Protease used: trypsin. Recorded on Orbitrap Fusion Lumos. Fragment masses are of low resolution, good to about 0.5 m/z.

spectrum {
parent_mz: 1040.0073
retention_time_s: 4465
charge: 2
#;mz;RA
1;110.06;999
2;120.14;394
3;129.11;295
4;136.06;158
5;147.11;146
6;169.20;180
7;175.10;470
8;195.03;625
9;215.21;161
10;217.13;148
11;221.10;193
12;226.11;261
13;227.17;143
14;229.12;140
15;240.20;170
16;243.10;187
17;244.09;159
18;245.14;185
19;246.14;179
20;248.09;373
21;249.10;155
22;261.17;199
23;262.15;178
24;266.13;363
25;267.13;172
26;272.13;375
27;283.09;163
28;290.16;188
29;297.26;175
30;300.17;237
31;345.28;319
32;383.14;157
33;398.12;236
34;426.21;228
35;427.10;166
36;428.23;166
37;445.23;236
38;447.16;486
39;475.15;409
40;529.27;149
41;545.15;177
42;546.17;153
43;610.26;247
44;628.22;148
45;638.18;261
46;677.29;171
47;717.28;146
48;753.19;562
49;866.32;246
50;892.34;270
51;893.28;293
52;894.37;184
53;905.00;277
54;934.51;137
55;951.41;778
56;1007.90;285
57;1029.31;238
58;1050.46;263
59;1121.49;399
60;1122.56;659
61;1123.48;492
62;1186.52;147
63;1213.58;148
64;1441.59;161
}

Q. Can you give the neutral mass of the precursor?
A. 2078.000 Da, calculated as (m/z − 1.00728) × 2.

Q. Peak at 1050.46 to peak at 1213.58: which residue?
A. For a gap of 163.12, the match is tyrosine (Y), with residue mass 163.06.

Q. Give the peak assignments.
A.
H immonium: 110.06
Y immonium: 136.06
y1: 175.10
y2-NH3: 229.12
y3: 383.14
a4: 447.16
b4: 475.15
a5: 610.26
b5: 638.18
b6: 753.19
b7: 866.32
y8: 951.41
b8: 1029.31
y9: 1050.46
y10: 1213.58
y12: 1441.59

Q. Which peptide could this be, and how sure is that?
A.
* (pyro)-QPEHYDLYVPAITWHAR | 0.99

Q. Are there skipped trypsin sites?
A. There are none.

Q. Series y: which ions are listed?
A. y1, y3, y8, y9, y10 and y12.

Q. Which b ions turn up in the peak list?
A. b4, b5, b6, b7 and b8.

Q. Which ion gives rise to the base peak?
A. m/z 110.06 corresponds to H immonium, i.e. the immonium ion of histidine.